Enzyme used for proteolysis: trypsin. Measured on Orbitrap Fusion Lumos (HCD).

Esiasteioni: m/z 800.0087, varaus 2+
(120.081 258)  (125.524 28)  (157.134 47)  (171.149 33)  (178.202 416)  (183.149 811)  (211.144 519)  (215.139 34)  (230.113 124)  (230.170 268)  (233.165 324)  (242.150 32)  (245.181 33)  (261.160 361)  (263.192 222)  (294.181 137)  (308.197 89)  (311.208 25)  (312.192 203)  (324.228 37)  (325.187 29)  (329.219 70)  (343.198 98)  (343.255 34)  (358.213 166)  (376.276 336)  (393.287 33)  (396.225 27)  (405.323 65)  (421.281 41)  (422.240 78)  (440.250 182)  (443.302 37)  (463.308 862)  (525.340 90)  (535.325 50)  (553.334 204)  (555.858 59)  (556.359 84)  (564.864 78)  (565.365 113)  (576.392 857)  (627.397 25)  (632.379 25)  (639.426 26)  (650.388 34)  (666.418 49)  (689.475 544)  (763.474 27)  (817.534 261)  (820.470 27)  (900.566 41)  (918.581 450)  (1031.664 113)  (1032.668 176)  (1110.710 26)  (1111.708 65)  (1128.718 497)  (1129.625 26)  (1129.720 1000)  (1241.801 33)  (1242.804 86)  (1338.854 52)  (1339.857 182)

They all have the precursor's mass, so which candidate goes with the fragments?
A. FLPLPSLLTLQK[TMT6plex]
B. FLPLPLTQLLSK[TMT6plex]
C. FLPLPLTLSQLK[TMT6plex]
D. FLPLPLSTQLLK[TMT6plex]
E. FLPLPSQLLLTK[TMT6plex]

Candidate B. Matching b and y ions: 8 for A, 13 for B, 10 for C, 9 for D and 8 for E.

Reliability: near certain
What each peak is: F immonium = 120.081 | int. LP-CO = 183.149 | int. LP = 211.144 | int. LT = 215.139 | int. TQ = 230.113 | tag ion = 230.170 | a2+ = 233.165 | int. QL = 242.150 | b2+ = 261.160 | int. PLT-H2O = 294.181 | int. PLP = 308.197 | int. PLT = 312.192 | int. LPL = 324.228 | int. LTQ-H2O = 325.187 | int. LTQ = 343.198 | b3+ = 358.213 | y1+ = 376.276 | int. LPLP = 421.281 | int. PLTQ = 440.250 | y2+ = 463.308 | int. PLTQL = 553.334 | y8-H2O++ = 555.858 | y8++ = 564.864 | y3+ = 576.392 | int. PLPLTQ = 650.388 | int. PLTQLL = 666.418 | y4+ = 689.475 | y5+ = 817.534 | y6-H2O+ = 900.566 | y6+ = 918.581 | y7+ = 1031.664 | y8-H2O+ = 1110.710 | y8+ = 1128.718 | y9+ = 1241.801 | y10+ = 1338.854